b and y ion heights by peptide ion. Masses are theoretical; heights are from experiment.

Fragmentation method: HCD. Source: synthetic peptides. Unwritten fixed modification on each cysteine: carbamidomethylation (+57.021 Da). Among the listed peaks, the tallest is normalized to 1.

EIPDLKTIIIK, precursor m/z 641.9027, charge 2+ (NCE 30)
- 147.113 | 0.06 = y1+
- 243.134 | 0.05 = b2+
- 260.197 | 0.04 = y2+
- 414.799 | 0.04 = y7++
- 472.313 | 0.02 = y8++
- 520.839 | 1.00 = y9++
- 577.381 | 0.03 = y10++
- 587.413 | 0.03 = y5+
- 715.508 | 0.04 = y6+
- 828.592 | 0.06 = y7+
- 943.619 | 0.03 = y8+
- 1040.671 | 0.24 = y9+

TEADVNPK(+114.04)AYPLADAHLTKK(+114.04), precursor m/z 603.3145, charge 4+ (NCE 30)
- 231.098 | 0.42 = b2+
- 302.135 | 0.05 = b3+
- 370.724 | 0.06 = y5++
- 389.251 | 0.05 = y2+
- 406.243 | 0.12 = y6++
- 417.162 | 0.12 = b4+
- 463.756 | 0.03 = y7++
- 490.298 | 0.11 = y3+
- 499.275 | 0.05 = y8++
- 516.230 | 0.09 = b5+
- 555.817 | 0.07 = y9++
- 594.328 | 0.92 = y14+++
- 604.343 | 1.00 = y10++
- 630.273 | 0.08 = b6+
- 632.343 | 0.17 = y15+++
- 685.875 | 0.26 = y11++
- 707.354 | 0.03 = b12++
- 721.394 | 0.29 = y12++
- 727.387 | 0.14 = y18+++
- 740.441 | 0.09 = y5+
- 770.401 | 0.05 = y19+++
- 842.462 | 0.05 = y13++
- 890.989 | 0.44 = y14++
- 926.505 | 0.08 = y7+
- 948.010 | 0.04 = y15++
- 997.543 | 0.11 = y8+
- 1040.501 | 0.02 = b9+
- 1110.627 | 0.03 = y9+
- 1207.679 | 0.09 = y10+

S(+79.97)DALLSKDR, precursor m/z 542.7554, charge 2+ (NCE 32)
- 175.119 | 0.18 = y1+
- 283.033 | 0.10 = b2+
- 290.146 | 0.06 = y2+
- 309.682 | 0.08 = y5++
- 354.070 | 0.30 = b3+
- 366.224 | 0.18 = y6++
- 401.743 | 0.28 = y7++
- 418.241 | 0.11 = y3+
- 459.256 | 0.07 = y8++
- 467.154 | 0.04 = b4+
- 505.273 | 0.79 = y4+
- 618.357 | 1.00 = y5+
- 731.441 | 0.61 = y6+
- 802.478 | 0.07 = y7+
- 917.505 | 0.03 = y8+